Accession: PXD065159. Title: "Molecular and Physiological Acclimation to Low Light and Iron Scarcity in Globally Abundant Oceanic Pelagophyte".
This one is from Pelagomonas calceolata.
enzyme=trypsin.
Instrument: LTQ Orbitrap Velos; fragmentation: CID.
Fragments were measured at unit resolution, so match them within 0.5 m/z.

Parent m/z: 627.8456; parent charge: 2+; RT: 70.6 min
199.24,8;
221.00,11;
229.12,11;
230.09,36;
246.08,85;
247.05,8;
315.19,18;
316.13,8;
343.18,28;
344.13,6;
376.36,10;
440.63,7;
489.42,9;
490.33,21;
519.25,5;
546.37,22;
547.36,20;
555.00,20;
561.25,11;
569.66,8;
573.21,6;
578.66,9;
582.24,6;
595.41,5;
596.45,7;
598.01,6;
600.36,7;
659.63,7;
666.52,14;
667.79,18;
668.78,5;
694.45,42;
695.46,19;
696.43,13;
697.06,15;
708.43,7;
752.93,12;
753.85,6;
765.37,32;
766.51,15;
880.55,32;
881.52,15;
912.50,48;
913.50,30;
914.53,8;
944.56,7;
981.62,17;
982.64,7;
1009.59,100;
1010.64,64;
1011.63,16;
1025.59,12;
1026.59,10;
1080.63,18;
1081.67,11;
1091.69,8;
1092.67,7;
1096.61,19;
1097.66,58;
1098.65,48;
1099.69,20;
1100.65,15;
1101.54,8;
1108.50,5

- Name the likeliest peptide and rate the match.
  (+229.16)-LFGFWEAR 0.99

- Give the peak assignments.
  246.08 -> y2 | 561.25 -> y4 | 708.43 -> y5 | 765.37 -> y6 | 912.50 -> y7 | 343.18 -> b1 | 490.33 -> b2 | 547.36 -> b3 | 694.45 -> b4 | 880.55 -> b5 | 1009.59 -> b6 | 1080.63 -> b7 | 229.12 -> y2-NH3 | 315.19 -> a1 | 519.25 -> a3 | 695.46 -> b4 isotope | 766.51 -> y6 isotope | 881.52 -> b5 isotope | 913.50 -> y7 isotope | 1010.64 -> b6 isotope | 1081.67 -> b7 isotope

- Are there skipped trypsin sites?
  Count: 0.

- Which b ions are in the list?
  b1, b2, b3, b4, b5, b6 and b7.